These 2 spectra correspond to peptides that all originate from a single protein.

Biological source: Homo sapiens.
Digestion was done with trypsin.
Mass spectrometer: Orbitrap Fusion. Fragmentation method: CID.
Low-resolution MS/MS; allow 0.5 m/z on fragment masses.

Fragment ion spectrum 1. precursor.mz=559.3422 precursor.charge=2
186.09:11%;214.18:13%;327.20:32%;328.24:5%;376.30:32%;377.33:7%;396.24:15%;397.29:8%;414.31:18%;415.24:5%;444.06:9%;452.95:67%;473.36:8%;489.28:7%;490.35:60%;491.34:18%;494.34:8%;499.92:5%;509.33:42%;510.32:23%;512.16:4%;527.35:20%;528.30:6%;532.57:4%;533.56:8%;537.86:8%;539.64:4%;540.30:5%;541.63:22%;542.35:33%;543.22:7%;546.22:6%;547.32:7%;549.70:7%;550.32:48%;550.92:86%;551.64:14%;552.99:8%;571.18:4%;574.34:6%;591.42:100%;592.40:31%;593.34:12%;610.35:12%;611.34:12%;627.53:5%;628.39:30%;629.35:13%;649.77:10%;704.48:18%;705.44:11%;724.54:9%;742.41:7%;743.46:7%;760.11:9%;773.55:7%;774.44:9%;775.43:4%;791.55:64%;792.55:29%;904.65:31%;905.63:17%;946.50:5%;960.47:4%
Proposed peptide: NVLSLTNK(tmt) - secure, 99%
Fragment assignments: 186.09 = a2; 214.18 = b2; 327.20 = b3; 376.30 = y1; 377.33 = y1 isotope; 396.24 = b4-18 or y5^2; 414.31 = b4; 415.24 = b4 isotope; 452.95 = y6^2; 473.36 = y2-17; 490.35 = y2; 491.34 = y2 isotope; 509.33 = b5-18; 527.35 = b5; 528.30 = b5 isotope; 550.32 = precursor-18^2; 574.34 = y3-17; 591.42 = y3; 592.40 = y3 isotope; 610.35 = b6-18; 611.34 = b6-17; 628.39 = b6; 629.35 = b6 isotope; 704.48 = y4; 705.44 = y4 isotope; 742.41 = b7; 773.55 = y5-18; 774.44 = y5-17; 775.43 = y5-17 isotope; 791.55 = y5; 792.55 = y5 isotope; 904.65 = y6; 905.63 = y6 isotope

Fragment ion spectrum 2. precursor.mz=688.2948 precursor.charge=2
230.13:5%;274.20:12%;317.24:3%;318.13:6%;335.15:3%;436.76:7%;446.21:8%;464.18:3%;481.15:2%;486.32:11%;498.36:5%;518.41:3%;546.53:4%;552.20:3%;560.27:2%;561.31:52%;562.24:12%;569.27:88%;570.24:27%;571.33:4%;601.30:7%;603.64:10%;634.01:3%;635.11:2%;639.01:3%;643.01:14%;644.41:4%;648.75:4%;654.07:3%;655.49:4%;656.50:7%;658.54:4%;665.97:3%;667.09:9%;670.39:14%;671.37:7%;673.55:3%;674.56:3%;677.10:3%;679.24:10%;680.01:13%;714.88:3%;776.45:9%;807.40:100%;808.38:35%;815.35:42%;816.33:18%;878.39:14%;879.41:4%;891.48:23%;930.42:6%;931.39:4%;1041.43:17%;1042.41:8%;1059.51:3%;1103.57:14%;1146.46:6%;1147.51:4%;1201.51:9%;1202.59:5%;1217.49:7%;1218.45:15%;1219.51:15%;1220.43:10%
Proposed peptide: (tmt)-SEDMDAYC(cam)R - secure, 99%
Fragment assignments: 317.24 = b1; 318.13 = y2-17; 335.15 = y2; 446.21 = b2; 481.15 = y3-17; 498.36 = y3; 552.20 = y4-17; 561.31 = b3; 562.24 = b3 isotope; 569.27 = y4; 570.24 = y4 isotope; 679.24 = precursor-18^2; 807.40 = b5; 808.38 = b5 isotope; 815.35 = y6; 816.33 = y6 isotope; 878.39 = b6; 879.41 = b6 isotope; 930.42 = y7; 931.39 = y7 isotope; 1041.43 = b7; 1059.51 = y8; 1201.51 = b8; 1202.59 = b8 isotope

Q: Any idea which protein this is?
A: Integrin beta-1 (ITGB1, P05556).

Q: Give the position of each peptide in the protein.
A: NVLSLTNK (221-228), SEDMDAYCR (509-517).

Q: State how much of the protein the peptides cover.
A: 17 of 798 residues (2%).